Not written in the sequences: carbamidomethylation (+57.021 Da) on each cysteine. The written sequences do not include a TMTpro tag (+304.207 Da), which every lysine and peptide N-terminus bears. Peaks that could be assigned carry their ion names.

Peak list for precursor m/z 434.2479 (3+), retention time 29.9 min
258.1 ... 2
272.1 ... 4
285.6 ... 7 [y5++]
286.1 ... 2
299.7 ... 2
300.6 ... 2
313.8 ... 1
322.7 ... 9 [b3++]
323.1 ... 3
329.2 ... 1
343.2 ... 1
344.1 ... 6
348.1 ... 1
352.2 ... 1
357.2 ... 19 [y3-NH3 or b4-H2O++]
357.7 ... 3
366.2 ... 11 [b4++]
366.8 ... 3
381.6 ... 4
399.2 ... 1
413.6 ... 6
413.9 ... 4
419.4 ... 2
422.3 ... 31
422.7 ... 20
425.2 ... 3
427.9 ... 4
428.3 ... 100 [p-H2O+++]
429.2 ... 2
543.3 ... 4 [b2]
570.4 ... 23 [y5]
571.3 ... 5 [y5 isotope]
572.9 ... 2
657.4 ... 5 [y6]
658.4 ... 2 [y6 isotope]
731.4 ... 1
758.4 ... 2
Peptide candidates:
  THTSPVQAR: highly likely
PTMs: only the fixed ones
Share of listed intensity explained: 62%
Cleavages seen: 3 of 8
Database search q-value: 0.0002
From protein: Phenylalanine--tRNA ligase alpha subunit (pheS, A0A291Q3S0)
Residues: 194-202
Protein's organism: Streptomyces formicae
Measured neutral mass: 1299.722 Da
Residues whose order the peaks leave open: T1-H2, P5-R9

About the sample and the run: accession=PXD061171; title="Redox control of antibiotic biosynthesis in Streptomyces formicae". Organism(s): Streptomyces formicae. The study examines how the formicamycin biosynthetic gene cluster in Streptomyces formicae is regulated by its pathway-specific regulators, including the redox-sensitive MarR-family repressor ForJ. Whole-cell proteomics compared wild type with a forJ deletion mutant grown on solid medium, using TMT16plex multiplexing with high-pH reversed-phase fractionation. Peptides were generated by digestion with trypsin. Fragmentation was carried out by CID, with Orbitrap Eclipse as the instrument. MS2 resolution: low (0.5 m/z tolerance).